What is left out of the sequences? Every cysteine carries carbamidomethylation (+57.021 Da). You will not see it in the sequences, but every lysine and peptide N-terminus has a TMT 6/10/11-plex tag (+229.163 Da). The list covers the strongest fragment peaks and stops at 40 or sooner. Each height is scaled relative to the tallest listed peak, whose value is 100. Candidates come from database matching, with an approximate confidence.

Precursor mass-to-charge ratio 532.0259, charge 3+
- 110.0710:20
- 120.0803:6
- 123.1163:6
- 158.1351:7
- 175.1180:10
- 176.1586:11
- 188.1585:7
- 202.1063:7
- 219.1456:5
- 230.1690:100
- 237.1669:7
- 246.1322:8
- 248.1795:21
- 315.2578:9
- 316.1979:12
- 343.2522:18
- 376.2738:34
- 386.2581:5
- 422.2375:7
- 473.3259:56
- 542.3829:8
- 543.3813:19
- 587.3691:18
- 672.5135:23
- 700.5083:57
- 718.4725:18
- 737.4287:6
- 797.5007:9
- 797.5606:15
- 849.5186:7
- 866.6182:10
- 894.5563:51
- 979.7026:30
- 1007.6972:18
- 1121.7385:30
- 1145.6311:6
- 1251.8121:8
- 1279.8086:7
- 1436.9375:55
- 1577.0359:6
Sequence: LKPPINPK
Estimated confidence: 99%
PTMs: only the fixed ones
Chemical formula: C67[13C]12H135N14[15N]3O16
Calculated monoisotopic mass: 1593.0586 Da
Precursor mass error: -1.7 ppm
Assignments:
230.1690 → tag ion
700.5083 → b(2)
473.3259 → y(2)
894.5563 → y(6)
376.2738 → y(1)
1121.7385 → b(6)
979.7026 → a(5)
672.5135 → a(2)
1007.6972 → b(5)
343.2522 → b(1)
587.3691 → y(3)
797.5606 → b(3)
315.2578 → a(1)
797.5007 → y(5)
1251.8121 → y(7)
237.1669 → y(2)++
422.2375 → internal PPIN

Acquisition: The specimen is from Nematostella vectensis. Digestion protease: trypsin. The peptides were measured on Q Exactive.